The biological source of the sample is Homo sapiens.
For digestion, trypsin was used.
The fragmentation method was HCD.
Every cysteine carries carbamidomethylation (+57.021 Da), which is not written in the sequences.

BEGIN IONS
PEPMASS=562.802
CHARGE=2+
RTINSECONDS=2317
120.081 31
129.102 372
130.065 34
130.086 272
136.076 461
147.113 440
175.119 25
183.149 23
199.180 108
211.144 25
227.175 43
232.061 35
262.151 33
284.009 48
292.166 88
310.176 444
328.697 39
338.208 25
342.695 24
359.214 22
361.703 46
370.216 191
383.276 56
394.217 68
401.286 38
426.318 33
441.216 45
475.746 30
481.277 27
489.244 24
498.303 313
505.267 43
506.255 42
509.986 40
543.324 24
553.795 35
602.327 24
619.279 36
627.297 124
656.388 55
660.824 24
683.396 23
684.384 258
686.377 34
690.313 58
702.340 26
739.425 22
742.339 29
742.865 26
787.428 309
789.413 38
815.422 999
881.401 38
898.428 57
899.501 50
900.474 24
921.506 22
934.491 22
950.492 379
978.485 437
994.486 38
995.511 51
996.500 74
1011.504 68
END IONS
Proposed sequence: ILRDWMYK (0.99)
Elemental formula: C53H81N13O12S; Explained intensity: 79%; Observed mass: 1123.589 Da; Order taken from the database: none
Interpreted peaks:
* 129.10 = y1-H2O
* 130.09 = y1-NH3
* 136.08 = Y immonium
* 147.11 = y1
* 199.18 = a2
* 227.18 = b2
* 292.17 = y2-H2O
* 310.18 = y2
* 342.70 = b5++
* 383.28 = b3
* 441.22 = y3
* 481.28 = b4-NH3
* 498.30 = b4
* 506.26 = y7++
* 553.80 = parent-H2O++
* 627.30 = y4
* 656.39 = a5
* 684.38 = b5
* 787.43 = a6
* 815.42 = b6
* 881.40 = y6-NH3
* 898.43 = y6
* 950.49 = a7
* 978.49 = b7
* 994.49 = y7-NH3
* 1011.50 = y7